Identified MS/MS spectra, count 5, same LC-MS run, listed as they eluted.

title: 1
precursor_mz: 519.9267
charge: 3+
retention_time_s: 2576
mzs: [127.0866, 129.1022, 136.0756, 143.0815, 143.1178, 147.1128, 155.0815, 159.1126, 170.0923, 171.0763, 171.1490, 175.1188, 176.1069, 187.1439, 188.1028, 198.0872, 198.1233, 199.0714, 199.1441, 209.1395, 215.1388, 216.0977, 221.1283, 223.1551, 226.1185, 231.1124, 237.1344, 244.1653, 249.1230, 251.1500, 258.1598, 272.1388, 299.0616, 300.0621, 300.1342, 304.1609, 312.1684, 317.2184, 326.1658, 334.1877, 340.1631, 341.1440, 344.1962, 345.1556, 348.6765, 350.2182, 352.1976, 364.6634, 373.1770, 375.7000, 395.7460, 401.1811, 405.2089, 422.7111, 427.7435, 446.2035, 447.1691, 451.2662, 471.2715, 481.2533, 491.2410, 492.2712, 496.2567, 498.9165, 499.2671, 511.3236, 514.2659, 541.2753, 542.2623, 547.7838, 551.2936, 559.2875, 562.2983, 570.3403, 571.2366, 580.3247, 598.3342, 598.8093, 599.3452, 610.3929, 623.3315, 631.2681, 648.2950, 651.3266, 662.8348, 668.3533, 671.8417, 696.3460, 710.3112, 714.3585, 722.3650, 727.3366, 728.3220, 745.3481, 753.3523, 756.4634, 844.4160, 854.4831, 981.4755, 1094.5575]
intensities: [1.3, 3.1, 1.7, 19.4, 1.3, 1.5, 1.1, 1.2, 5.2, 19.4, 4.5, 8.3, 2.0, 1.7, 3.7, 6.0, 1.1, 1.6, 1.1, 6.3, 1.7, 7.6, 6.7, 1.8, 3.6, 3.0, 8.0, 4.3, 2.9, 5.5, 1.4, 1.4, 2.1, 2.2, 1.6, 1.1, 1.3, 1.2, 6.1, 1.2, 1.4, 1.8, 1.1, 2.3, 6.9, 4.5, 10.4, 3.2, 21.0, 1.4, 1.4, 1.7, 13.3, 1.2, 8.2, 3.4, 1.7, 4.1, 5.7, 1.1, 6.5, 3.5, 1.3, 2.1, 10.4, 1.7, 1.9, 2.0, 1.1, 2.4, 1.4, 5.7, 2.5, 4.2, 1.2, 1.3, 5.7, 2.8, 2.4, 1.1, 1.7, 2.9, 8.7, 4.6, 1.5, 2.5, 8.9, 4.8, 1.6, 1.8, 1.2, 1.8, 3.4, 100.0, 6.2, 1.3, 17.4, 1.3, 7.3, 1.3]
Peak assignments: 175.1188 is y1; 187.1439 is TL-CO internal; 188.1028 is a2; 198.0872 is b2-H2O; 198.1233 is PQ-CO internal; 209.1395 is HV-CO internal; 215.1388 is TL internal; 216.0977 is b2; 221.1283 is TF-CO internal; 223.1551 is LH-CO internal; 226.1185 is PQ internal; 231.1124 is TF-H2O internal; 237.1344 is HV internal; 249.1230 is TF internal; 251.1500 is LH internal; 304.1609 is y2; 334.1877 is HVP internal; 341.1440 is PQD internal; 345.1556 is b3-H2O; 348.6765 is b6-H2O++; 350.2182 is LHV internal; 352.1976 is TLH internal; 364.6634 is y6-NH3++; 373.1770 is y6++; 405.2089 is y3; 422.7111 is y7++; 446.2035 is b4-H2O; 451.2662 is TLHV internal; 491.2410 is y8++; 499.2671 is FTLH internal; 547.7838 is y9++; 559.2875 is b5-H2O; 571.2366 is PQDTE internal; 631.2681 is y5-NH3; 648.2950 is y5; 662.8348 is y11-H2O++; 671.8417 is y11++; 696.3460 is b6-H2O; 714.3585 is b6; 722.3650 is y12++; 727.3366 is y6-H2O; 728.3220 is y6-NH3; 745.3481 is y6; 844.4160 is y7; 981.4755 is y8; 1094.5575 is y9
Matches:
1) [+57.0215]-GTFTLHVPQDTER | 90%
Explained intensity: 67% | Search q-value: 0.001 | Precursor neutral mass: 1556.758 Da

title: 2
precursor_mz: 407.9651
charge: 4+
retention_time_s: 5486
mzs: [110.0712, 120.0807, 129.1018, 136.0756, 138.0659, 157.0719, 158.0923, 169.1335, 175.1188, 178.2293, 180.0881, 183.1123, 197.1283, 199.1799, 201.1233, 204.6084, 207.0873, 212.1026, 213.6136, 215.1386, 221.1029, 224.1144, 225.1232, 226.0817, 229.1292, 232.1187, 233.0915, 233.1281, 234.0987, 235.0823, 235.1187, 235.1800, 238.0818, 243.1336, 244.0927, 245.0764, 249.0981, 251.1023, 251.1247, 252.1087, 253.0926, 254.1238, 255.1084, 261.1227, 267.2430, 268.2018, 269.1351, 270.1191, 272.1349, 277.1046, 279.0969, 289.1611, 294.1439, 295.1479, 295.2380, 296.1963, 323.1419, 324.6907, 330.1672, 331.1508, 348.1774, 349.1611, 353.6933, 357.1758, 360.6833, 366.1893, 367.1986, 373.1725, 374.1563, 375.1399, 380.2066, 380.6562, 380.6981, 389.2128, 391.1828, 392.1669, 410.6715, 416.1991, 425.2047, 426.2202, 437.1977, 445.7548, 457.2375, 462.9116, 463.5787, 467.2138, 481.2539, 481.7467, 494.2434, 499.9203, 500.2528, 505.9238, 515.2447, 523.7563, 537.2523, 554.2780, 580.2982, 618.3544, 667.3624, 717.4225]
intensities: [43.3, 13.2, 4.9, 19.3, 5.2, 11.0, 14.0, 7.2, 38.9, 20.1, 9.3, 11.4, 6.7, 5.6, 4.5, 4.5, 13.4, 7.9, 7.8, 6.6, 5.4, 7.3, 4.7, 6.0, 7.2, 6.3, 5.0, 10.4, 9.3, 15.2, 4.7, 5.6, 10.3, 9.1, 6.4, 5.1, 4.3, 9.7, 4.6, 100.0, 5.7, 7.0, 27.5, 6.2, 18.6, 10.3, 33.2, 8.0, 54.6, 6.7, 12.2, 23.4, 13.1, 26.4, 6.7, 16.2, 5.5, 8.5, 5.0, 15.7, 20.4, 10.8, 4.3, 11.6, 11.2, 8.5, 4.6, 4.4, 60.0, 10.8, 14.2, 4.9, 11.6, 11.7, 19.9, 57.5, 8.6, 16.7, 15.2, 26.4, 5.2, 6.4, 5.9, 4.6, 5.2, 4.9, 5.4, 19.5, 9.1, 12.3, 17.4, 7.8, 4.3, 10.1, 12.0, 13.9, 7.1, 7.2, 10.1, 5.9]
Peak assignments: 110.0712 is immonium H; 158.0923 is y1-NH3; 175.1188 is y1; 213.6136 is y3++; 215.1386 is a2; 225.1232 is b2-H2O; 243.1336 is b2; 272.1349 is y2-NH3; 289.1611 is y2; 357.1758 is b3; 410.6715 is y6++; 426.2202 is y3; 462.9116 is y11+++; 467.2138 is y7++; 505.9238 is y12+++; 515.2447 is y8-NH3++; 523.7563 is y8++; 537.2523 is y4-NH3; 554.2780 is y4; 580.2982 is y9++; 667.3624 is y5
Matches:
1) LENLLLLDLQHNR + a calcium ion in place of two protons (+37.947 Da) (site open) | 90%
Precursor neutral mass: 1627.831 Da

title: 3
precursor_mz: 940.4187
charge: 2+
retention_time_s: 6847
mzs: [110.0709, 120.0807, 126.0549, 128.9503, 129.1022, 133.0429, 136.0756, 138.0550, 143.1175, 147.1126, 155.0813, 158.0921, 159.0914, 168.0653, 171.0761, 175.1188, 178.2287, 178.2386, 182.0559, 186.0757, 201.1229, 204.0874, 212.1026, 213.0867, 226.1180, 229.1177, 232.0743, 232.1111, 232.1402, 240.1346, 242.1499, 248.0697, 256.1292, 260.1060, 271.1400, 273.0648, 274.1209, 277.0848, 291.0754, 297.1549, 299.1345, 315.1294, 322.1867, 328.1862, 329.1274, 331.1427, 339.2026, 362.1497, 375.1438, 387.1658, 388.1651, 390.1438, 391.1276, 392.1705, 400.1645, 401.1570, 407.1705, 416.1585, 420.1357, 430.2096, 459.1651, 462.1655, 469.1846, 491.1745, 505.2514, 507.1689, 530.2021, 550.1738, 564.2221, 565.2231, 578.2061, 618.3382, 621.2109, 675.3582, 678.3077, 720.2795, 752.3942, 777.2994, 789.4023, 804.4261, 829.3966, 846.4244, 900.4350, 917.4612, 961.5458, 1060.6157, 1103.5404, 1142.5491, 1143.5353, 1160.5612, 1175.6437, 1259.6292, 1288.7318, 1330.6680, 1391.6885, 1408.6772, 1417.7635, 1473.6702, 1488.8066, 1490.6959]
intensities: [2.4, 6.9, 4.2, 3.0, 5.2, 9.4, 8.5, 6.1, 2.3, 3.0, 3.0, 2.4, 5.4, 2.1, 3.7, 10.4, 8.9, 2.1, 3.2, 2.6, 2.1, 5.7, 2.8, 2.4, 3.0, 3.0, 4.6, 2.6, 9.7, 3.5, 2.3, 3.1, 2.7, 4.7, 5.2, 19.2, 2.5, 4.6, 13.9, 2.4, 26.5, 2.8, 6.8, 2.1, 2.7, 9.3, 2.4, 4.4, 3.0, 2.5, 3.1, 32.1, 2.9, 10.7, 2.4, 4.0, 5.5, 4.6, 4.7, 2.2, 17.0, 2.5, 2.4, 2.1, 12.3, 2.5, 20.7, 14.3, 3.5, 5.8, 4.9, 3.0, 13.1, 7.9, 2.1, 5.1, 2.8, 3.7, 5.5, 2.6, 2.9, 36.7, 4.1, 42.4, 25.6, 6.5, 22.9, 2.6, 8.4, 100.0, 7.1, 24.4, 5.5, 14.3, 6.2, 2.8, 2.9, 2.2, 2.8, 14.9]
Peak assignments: 133.0429 is immonium C(cam); 158.0921 is y1-NH3; 159.0914 is immonium W; 175.1188 is y1; 232.0743 is C[+57.0215]A internal; 232.1111 is C[+57.0215]V-CO internal; 232.1402 is y2; 260.1060 is C[+57.0215]V internal; 273.0648 is b2-H2O; 274.1209 is LC[+57.0215] internal; 291.0754 is b2; 331.1427 is VC[+57.0215]A internal; 362.1497 is a3; 375.1438 is y3-NH3; 388.1651 is C[+57.0215]AVG internal; 390.1438 is b3; 392.1705 is y3; 420.1357 is C[+57.0215]VC[+57.0215] internal; 430.2096 is VC[+57.0215]AV internal; 491.1745 is C[+57.0215]VC[+57.0215]A internal; 505.2514 is y4; 550.1738 is b4; 618.3382 is y5; 621.2109 is b5; 675.3582 is y6; 720.2795 is b6; 777.2994 is b7; 789.4023 is y7; 829.3966 is y8-NH3; 846.4244 is y8; 900.4350 is y9-NH3; 917.4612 is y9; 1103.5404 is y10; 1143.5353 is y11-NH3; 1160.5612 is y11; 1259.6292 is y12; 1330.6680 is y13; 1473.6702 is y14-NH3; 1490.6959 is y14
Matches:
1) [+43.0058]-SC[+57.0215]VC[+57.0215]AVGWAGNGILC[+57.0215]GR | 90%
Explained intensity: 62% | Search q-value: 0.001 | Precursor neutral mass: 1878.823 Da

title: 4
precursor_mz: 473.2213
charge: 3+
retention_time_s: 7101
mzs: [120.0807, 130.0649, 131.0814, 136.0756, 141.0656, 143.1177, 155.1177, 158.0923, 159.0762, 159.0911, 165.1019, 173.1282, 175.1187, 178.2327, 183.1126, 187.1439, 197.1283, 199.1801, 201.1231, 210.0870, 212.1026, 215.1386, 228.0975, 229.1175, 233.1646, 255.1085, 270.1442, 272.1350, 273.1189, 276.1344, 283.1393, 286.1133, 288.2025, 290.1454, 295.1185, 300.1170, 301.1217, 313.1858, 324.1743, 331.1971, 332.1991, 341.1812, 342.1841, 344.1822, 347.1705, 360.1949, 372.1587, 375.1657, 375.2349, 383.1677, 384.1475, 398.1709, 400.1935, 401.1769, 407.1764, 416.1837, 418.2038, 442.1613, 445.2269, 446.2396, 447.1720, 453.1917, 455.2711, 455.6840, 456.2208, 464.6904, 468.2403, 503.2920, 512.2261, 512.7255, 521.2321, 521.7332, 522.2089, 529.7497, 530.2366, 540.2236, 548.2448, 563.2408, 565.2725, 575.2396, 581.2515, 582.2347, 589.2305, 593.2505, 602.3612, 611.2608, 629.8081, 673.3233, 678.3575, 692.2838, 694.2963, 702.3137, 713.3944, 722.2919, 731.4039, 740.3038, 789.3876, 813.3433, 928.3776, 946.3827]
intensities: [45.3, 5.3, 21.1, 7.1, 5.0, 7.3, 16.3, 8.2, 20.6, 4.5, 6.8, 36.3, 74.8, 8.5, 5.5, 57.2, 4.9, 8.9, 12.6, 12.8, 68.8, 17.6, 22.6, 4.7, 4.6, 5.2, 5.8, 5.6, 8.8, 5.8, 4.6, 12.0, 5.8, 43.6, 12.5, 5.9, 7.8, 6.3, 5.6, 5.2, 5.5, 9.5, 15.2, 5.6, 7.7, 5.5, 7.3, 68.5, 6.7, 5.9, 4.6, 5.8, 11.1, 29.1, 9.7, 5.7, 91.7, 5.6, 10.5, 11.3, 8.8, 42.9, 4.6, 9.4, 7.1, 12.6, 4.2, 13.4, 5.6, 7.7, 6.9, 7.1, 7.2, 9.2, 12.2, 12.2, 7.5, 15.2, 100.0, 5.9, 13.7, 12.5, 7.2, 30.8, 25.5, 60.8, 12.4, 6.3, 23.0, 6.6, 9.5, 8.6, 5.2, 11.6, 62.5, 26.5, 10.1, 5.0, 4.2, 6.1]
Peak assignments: 120.0807 is immonium F; 131.0814 is a2; 141.0656 is b2-H2O; 158.0923 is y1-NH3; 159.0762 is b2; 173.1282 is SI-CO internal; 175.1187 is y1; 183.1126 is SI-H2O internal; 201.1231 is SI internal; 228.0975 is b3-H2O; 229.1175 is ID internal; 272.1350 is y2-H2O; 273.1189 is y2-NH3; 276.1344 is FQ internal; 283.1393 is y4++; 290.1454 is y2; 341.1812 is b4-H2O; 400.1935 is y3-H2O; 401.1769 is y3-NH3; 407.1764 is y6-H2O++; 416.1837 is y6++; 418.2038 is y3; 464.6904 is y7-H2O++; 521.2321 is y8-H2O++; 521.7332 is y8-H2O++ isotope; 530.2366 is y8++; 548.2448 is y4-NH3; 565.2725 is y4; 678.3575 is y5; 722.2919 is b7-H2O; 740.3038 is b7; 813.3433 is y6-H2O; 928.3776 is y7-H2O; 946.3827 is y7
Matches:
1) ASSIIDELFQDR + an aluminium ion in place of three protons (+23.958 Da) (site open) | 90%
Precursor neutral mass: 1416.642 Da

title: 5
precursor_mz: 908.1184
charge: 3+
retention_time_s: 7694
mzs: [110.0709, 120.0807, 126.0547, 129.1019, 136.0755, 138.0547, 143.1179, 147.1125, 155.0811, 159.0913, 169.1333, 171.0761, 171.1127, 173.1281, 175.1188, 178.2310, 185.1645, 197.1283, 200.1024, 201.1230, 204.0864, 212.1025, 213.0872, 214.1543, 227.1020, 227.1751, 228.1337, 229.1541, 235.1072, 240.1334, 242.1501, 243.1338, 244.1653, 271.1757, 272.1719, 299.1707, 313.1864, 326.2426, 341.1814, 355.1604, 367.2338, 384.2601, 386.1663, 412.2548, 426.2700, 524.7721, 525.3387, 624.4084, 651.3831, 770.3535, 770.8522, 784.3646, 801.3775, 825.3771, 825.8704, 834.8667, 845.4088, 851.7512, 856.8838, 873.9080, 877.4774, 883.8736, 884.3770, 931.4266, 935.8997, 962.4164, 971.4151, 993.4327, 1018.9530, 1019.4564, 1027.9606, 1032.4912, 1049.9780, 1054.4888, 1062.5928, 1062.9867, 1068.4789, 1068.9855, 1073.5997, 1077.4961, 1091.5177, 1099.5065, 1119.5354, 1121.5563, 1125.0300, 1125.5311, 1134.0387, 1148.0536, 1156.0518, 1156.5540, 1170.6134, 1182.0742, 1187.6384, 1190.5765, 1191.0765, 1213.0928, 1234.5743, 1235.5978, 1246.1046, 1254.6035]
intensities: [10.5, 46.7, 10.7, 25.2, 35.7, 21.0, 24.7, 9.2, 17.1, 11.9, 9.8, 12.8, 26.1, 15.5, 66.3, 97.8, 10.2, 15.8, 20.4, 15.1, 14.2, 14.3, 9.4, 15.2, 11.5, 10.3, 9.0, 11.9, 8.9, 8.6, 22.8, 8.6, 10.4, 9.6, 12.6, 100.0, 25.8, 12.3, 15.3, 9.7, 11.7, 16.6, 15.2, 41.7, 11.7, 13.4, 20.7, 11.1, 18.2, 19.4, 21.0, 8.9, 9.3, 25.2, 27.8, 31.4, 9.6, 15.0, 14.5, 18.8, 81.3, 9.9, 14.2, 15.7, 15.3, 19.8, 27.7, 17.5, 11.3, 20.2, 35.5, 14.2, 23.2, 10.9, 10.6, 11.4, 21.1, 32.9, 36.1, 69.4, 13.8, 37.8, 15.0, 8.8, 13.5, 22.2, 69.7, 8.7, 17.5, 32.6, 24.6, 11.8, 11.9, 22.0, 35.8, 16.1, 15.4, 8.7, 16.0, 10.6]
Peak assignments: 136.0755 is immonium Y; 143.1179 is a2; 171.1127 is b2; 175.1188 is y1; 271.1757 is a3; 299.1707 is b3; 313.1864 is AQL internal; 326.2426 is LIV internal; 384.2601 is y3-NH3; 412.2548 is b4; 426.2700 is AQLI internal; 525.3387 is b5; 624.4084 is b6; 651.3831 is y5; 856.8838 is y14++; 877.4774 is y7; 993.4327 is y17++; 1049.9780 is y18++; 1073.5997 is y9; 1099.5065 is y19++; 1156.0518 is y20++; 1156.5540 is y20++ isotope; 1170.6134 is y10-NH3; 1187.6384 is y10
Matches:
1) VAQLIVIASDETPC[+57.0215]NPVPESYLIR and a calcium ion in place of two protons (+37.947 Da), position not fixed by the fragments | 90%
Precursor neutral mass: 2721.333 Da

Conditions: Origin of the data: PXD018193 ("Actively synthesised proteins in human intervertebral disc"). The sample under study is from Homo sapiens. Protease: trypsin. Spectra were recorded on Orbitrap Fusion Lumos using HCD fragmentation.